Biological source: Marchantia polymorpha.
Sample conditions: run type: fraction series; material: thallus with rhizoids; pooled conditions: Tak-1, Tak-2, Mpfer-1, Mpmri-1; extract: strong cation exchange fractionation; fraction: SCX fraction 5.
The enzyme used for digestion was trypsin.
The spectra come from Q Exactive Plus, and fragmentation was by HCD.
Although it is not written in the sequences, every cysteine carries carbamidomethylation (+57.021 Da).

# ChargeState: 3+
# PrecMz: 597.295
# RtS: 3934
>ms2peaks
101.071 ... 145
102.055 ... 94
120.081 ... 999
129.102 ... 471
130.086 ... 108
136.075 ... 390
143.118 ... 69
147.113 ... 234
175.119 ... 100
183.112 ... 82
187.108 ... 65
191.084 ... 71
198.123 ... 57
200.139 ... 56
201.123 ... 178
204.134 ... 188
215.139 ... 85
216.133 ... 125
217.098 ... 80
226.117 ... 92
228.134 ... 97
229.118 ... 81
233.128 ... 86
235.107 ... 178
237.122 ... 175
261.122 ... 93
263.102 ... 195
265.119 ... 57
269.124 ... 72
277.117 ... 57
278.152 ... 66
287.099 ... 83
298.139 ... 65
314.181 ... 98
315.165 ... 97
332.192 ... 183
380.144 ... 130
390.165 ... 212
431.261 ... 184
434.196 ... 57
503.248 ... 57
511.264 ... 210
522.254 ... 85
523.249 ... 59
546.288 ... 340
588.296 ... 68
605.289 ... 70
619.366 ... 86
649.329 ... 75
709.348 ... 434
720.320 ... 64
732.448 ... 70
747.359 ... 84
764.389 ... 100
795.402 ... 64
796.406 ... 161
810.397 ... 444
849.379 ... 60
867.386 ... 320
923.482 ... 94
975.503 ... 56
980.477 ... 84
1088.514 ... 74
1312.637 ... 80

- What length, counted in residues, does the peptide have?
  Residues: 15.

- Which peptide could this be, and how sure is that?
  FDSKPYEITYDVQGK (near certain)

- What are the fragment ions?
  101.07 Q immonium, 102.06 E immonium, 120.08 F immonium, 129.10 y1-H2O, 130.09 y1-NH3, 136.08 Y immonium, 147.11 y1, 187.11 y2-NH3, 200.14 VQ-CO internal, 204.13 y2, 215.14 IT internal, 216.13 y4^2, 228.13 VQ internal, 233.13 PY-CO internal, 235.11 a2, 237.12 TY-CO internal, 261.12 PY internal, 263.10 b2, 265.12 TY internal, 314.18 y3-H2O, 315.17 y3-NH3, 332.19 y3, 380.14 TYD internal, 390.17 PYE internal, 431.26 y4, 434.20 b7^2, 503.25 PYEI internal, 546.29 y5, 709.35 y6, 764.39 y13^2, 810.40 y7, 849.38 b7-H2O, 867.39 b7, 923.48 y8, 980.48 b8, 1312.64 y11

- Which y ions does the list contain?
  y1, y2, y3, y4, y5, y6, y7, y8, y11 and y13.

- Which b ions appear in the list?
  b2, b7 and b8.